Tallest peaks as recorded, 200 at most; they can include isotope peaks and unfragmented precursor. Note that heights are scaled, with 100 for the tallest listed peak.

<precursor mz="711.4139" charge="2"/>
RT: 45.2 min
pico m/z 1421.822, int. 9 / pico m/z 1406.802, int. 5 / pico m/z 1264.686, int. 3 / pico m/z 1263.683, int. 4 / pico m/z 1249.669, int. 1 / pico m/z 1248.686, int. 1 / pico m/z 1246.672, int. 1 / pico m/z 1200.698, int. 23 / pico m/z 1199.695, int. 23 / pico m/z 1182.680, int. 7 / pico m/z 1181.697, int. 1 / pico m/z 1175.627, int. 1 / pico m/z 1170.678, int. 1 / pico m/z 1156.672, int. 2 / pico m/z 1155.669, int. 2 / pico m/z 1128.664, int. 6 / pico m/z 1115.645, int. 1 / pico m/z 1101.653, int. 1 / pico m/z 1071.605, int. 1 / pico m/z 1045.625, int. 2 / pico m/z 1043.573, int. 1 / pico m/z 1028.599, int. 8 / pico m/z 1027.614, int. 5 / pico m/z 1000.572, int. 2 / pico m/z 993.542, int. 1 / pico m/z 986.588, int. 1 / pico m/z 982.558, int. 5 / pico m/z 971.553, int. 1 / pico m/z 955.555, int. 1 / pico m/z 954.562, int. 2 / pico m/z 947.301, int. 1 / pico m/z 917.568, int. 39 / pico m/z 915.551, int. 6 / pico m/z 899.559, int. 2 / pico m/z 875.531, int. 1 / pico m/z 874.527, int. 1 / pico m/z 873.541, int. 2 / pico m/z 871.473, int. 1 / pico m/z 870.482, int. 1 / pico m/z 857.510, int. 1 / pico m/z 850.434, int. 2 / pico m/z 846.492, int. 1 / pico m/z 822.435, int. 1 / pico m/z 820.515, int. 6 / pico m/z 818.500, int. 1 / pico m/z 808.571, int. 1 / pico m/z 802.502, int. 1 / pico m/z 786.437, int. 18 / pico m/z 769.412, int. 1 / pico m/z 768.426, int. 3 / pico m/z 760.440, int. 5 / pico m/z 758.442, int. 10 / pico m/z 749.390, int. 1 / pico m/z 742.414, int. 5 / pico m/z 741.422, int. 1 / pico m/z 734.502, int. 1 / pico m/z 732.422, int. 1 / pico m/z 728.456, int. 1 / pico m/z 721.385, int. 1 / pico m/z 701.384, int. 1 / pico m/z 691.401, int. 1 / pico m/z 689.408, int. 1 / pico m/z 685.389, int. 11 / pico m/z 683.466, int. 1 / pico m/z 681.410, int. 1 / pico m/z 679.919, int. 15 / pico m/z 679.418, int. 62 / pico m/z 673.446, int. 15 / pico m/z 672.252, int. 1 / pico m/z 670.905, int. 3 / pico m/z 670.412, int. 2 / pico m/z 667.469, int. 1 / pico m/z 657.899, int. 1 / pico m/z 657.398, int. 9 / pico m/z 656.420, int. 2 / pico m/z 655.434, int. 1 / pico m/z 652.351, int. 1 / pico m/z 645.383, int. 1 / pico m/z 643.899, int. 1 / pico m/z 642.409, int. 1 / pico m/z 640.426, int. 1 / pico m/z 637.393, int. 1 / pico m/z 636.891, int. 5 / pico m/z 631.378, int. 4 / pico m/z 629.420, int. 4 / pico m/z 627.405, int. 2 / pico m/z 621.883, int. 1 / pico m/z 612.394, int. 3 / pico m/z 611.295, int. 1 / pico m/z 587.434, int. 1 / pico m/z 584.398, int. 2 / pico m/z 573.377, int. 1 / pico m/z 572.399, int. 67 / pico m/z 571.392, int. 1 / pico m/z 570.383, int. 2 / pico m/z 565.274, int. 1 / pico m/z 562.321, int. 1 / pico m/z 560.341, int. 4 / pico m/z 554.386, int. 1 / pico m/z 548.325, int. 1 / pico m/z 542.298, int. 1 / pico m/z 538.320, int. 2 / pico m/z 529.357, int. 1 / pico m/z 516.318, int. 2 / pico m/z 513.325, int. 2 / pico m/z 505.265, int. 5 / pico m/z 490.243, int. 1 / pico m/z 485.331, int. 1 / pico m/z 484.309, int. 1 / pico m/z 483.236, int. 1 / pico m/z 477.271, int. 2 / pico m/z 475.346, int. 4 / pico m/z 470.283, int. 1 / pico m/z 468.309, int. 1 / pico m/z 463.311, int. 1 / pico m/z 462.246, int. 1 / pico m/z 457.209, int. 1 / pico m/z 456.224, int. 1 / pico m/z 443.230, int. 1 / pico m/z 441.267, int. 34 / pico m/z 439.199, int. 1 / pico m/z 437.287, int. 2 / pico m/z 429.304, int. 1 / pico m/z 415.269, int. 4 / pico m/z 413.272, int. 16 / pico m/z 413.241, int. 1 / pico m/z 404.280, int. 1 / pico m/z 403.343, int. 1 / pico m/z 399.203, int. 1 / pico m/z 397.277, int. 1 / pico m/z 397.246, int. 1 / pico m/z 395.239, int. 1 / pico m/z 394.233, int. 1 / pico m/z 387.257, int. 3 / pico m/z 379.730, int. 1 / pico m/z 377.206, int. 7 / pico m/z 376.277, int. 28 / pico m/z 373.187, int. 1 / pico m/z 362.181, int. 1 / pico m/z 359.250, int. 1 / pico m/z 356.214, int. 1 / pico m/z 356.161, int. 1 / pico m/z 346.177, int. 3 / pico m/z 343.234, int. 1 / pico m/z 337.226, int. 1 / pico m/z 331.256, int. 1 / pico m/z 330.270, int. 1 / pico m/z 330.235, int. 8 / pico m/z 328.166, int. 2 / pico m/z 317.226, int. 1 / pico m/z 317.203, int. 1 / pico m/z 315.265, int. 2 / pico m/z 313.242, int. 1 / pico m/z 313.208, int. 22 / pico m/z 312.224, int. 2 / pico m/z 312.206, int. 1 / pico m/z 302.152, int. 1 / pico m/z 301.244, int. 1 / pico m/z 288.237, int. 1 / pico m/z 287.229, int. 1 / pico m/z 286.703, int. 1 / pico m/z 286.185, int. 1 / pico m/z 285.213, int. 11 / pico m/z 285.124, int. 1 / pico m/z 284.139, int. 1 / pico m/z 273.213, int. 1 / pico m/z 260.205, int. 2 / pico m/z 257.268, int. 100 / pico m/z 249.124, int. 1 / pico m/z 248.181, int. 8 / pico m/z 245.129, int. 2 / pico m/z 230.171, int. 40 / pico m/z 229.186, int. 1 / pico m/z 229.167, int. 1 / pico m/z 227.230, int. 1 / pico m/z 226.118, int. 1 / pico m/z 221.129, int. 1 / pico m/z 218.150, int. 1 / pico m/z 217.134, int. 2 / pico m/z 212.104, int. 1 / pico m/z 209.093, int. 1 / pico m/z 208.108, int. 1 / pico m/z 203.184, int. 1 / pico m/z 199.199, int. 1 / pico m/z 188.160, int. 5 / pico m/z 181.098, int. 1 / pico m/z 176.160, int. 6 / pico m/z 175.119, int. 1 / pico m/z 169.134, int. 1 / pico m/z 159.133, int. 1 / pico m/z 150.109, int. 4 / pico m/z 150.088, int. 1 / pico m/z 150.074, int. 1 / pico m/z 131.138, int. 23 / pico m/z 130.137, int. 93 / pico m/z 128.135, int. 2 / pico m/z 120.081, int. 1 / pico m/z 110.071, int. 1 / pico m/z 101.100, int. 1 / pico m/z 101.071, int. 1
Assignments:
* 376.277 = y1+
* 475.346 = y2+
* 572.399 = y3+
* 673.446 = y4+
* 337.226 = y4++
* 820.515 = y5+
* 917.568 = y6+
* 1045.625 = y7+
* 377.206 = b1+
* 505.265 = b2+
* 749.390 = b4+
* 850.434 = b5+
* 359.250 = y1-NH3+
* 554.386 = y3-H2O+
* 655.434 = y4-H2O+
* 656.420 = y4-NH3+
* 802.502 = y5-H2O+
* 899.559 = y6-H2O+
* 1027.614 = y7-H2O+
* 1028.599 = y7-NH3+
* 441.267 = b2-CH4SO+
* 538.320 = b3-CH4SO+
* 685.389 = b4-CH4SO+
* 786.437 = b5-CH4SO+
* 982.558 = b7-CH4SO+
* 477.271 = a2+
* 822.435 = a5+
* 679.418 = precursor-CH4SO++
* 1421.822 = precursor+
* 328.166 = int PFT-H2O
* 346.177 = int PFT
* 373.187 = int QPF
* 443.230 = int PFTP
* 542.298 = int PFTPV
* 101.071 = Imm-Q
* 120.081 = Imm-F
* 230.171 = whole tag
* 128.135 = reporter ion
* 130.137 = reporter ion
* 131.138 = reporter ion
* 679.919 = precursor-CH4SO++ 13C
Peptide call: [TMT6plex]-M[Oxidation]QPFTPVK[TMT6plex]
Estimated probability: 0.99
Mass error: -1.5 ppm; Intensity explained: 55%; Cleavages seen: 7 of 7; Protein: Protein CotJA (cotJA, Q45536); Neutral mass: 1420.813 Da; Cleavage: one end was not made by the enzyme

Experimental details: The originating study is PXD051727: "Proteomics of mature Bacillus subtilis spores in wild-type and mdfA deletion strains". Species of origin: Bacillus subtilis PY79. Recorded for this sample: strain: PY79; material: mature spores; extract: high pH reversed-phase peptide fraction; fraction: 6. Digestion of the proteins employed trypsin. Spectra were acquired on Orbitrap Fusion.